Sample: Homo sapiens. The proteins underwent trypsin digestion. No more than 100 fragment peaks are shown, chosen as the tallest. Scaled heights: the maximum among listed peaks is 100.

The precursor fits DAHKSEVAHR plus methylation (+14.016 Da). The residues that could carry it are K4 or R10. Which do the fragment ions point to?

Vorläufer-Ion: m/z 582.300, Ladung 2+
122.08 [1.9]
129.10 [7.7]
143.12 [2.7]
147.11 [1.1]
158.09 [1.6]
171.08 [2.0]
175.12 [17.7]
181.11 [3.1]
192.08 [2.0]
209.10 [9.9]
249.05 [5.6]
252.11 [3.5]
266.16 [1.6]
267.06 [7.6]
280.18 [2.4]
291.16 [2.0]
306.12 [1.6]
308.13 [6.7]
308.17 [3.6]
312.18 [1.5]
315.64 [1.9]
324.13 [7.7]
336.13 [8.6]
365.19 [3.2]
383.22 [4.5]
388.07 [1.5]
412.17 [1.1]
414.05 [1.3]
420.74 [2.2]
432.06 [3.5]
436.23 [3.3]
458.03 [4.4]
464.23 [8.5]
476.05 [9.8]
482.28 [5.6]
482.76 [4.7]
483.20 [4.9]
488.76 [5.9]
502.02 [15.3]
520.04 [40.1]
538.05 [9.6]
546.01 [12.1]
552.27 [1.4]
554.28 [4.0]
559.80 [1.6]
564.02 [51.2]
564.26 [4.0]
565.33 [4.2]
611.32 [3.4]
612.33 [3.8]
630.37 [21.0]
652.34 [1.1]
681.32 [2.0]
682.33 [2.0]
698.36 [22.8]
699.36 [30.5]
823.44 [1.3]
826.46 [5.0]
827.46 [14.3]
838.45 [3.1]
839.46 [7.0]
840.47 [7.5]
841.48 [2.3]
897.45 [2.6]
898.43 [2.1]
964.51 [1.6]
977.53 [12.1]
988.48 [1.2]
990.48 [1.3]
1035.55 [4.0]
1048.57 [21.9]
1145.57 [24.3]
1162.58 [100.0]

A fit to y1 at 175.12, y4 at 482.28 and y6 at 698.36 is obtained with K4 and not with R10. The peptide is DAHK[Methyl]SEVAHR; the site is K4.

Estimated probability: 90%
Fragment ions: 158.09 [y1-NH3], 175.12 [y1], 306.12 [b3-H2O], 312.18 [y2], 324.13 [b3], 383.22 [y3], 420.74 [y7++], 482.28 [y4], 611.32 [y5], 681.32 [y6-NH3], 698.36 [y6], 823.44 [y7-NH3], 840.47 [y7], 977.53 [y8], 1048.57 [y9]